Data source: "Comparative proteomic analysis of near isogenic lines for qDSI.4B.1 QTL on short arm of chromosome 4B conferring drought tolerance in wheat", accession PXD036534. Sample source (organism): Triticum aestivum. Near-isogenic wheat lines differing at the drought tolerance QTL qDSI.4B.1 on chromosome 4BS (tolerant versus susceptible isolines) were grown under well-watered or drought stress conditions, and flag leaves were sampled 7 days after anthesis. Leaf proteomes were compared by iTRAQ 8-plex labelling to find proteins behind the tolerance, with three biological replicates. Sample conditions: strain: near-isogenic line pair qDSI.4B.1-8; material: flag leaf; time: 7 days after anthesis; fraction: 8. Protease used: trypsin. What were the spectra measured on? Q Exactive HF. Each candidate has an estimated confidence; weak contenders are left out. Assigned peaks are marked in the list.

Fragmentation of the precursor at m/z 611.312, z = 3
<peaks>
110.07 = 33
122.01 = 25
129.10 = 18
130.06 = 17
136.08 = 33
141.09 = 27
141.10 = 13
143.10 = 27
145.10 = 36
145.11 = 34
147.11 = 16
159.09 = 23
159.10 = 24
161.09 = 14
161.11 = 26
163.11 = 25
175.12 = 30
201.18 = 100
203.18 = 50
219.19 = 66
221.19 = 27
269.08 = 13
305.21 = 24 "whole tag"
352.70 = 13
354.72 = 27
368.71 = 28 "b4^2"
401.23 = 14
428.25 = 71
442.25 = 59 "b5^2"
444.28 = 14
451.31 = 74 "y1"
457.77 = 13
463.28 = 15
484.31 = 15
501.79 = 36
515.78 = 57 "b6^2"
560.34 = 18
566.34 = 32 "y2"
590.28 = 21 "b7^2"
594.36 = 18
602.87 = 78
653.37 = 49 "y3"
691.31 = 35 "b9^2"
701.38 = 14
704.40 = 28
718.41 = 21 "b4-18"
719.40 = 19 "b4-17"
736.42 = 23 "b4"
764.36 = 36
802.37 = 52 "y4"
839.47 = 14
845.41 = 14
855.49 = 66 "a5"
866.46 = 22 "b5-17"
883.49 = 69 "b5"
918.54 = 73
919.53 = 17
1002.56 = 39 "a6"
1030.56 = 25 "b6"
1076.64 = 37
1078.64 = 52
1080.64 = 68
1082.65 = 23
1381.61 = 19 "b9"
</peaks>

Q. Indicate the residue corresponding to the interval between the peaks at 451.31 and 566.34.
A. The two peaks differ by 115.03; this matches aspartate (D), residue mass 115.03.

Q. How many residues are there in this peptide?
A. It has 10 residues.

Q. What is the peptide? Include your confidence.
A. (+304.21)-RSSTFFC(+45.99)SDK(+304.21) - 99%

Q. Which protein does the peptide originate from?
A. Ferredoxin-thioredoxin reductase catalytic chain, chloroplastic (LOC123142907, A0A3B6QAX3), residues 64 to 73 (shared; other genes: 1).

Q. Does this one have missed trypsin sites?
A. 1 missed, following R1.

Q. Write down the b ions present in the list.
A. b4, b5, b6, b7 and b9.